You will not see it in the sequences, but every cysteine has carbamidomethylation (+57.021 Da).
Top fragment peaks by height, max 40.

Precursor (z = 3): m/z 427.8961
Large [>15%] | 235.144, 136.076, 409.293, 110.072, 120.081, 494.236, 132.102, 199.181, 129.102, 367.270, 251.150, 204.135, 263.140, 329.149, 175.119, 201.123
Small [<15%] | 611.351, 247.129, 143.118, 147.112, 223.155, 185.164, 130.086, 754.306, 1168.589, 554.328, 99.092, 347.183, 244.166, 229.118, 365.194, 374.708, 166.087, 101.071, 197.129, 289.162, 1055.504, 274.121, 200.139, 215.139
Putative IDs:
  ILCFHGPPGVGK - 0.99
Elemental formula: C59H92N16O14S
Theoretical neutral mass: 1280.6700 Da
Intensity explained: 28%
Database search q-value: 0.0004
Organism: Mus musculus
Neutral mass: 1280.666 Da
Stretches of unproven order: C3-F4, P7-V10
Annotation: 110.072 -> H immonium | 120.081 -> F immonium | 199.181 -> a_2 | 129.102 -> y_1-H2O | 204.135 -> y_2 | 611.351 -> y_7 | 147.112 -> y_1 | 130.086 -> y_1-NH3 | 1168.589 -> y_11 | 554.328 -> y_6 | 374.708 -> y_8++ | 1055.504 -> y_10

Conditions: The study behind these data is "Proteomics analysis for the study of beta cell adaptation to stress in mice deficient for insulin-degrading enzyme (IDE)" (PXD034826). Origin (species): Mus musculus. Recorded for this sample: strain: NOD; material: pancreatic islets. The peptides result from digestion with trypsin. MS/MS acquired on timsTOF. Fragment peaks have been charge-reduced to 1+ wherever their charge could be determined.